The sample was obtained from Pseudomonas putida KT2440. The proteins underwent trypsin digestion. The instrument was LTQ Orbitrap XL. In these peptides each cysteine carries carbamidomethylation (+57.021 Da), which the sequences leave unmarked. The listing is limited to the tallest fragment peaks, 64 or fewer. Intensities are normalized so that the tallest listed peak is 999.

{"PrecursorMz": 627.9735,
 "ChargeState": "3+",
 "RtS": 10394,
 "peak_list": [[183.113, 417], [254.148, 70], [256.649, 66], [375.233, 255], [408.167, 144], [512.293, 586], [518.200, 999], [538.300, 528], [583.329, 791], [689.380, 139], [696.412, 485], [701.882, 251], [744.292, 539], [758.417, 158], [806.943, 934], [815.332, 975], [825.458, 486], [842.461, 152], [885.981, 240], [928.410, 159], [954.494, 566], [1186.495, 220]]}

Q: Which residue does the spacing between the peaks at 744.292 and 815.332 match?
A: It works out to 71.040, which fits alanine (A) (residue mass 71.037).

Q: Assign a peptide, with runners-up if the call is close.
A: RDMDPEALEELAHSIR (very high, 99%)

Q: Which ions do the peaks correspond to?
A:
ion	m/z
b4	518.200
b7	815.332
y5	583.329
y4	512.293
y8	954.494
b6	744.292
y7	825.458
y6	696.412
y3	375.233
b10	1186.495
b8	928.410
b7++	408.167
y4++	256.649

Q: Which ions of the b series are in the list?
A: b4, b6, b7, b8 and b10.